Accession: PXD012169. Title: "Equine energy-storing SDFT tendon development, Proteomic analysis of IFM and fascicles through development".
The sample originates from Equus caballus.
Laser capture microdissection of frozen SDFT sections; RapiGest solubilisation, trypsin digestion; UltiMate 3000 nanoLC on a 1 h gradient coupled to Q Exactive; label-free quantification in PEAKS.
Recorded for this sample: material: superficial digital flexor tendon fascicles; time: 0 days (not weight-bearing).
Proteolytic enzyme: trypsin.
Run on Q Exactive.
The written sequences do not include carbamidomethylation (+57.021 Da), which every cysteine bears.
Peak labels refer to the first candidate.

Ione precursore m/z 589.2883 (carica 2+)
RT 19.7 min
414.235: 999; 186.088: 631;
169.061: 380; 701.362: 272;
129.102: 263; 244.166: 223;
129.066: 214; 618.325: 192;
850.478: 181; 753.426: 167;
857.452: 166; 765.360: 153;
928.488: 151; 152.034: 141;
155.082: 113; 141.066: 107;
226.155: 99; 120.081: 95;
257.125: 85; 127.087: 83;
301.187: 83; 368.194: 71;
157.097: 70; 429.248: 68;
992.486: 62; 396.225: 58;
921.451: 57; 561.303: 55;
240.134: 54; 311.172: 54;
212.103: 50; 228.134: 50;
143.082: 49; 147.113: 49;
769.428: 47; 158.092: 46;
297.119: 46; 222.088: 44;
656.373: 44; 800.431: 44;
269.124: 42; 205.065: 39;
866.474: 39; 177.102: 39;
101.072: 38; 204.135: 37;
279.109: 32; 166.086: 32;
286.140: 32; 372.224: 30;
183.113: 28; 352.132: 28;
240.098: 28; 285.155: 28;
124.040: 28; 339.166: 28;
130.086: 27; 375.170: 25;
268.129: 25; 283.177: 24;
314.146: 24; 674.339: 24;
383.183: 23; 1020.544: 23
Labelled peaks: [(147.113, "y1 +K"), (244.166, "y2 +P"), (301.187, "y3 +G"), (414.235, "y4 +P(+15.99)"), (561.303, "y5 +F"), (618.325, "y6 +G"), (765.360, "y7 +M(+15.99)"), (383.183, "y7 2+"), (921.451, "y9 +GV"), (992.486, "y10 +A"), (186.088, "b2 +GQ"), (257.125, "b3 +A"), (314.146, "b4 +G"), (129.102, "y1-H2O"), (130.086, "y1-NH3"), (226.155, "y2-H2O"), (283.177, "y3-H2O"), (396.225, "y4-H2O"), (701.362, "y7-CH4SO"), (800.431, "y8-CH4SO"), (857.452, "y9-CH4SO"), (928.488, "y10-CH4SO"), (169.061, "b2-NH3"), (240.098, "b3-NH3"), (297.119, "b4-NH3"), (158.092, "a2"), (127.087, "int(GP-CO)"), (129.066, "int(AG)"), (155.082, "int(GP)"), (157.097, "int(GV)"), (205.065, "int(M(+15.99)G)"), (228.134, "int(AGV)"), (268.129, "int(P(+15.99)GP)"), (352.132, "int(M(+15.99)GF)"), (375.170, "int(AGVM(+15.99))"), (101.072, "immonium Q"), (120.081, "immonium F")]
Possible sequences: {"GQAGVM(+15.99)GFP(+15.99)GPK": 0.90}
Calculated mass: 1176.5597 Da
Share of listed intensity explained: 77%
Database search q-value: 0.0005
Protein's organism: Equus caballus
Order not shown by the fragments: G1-Q2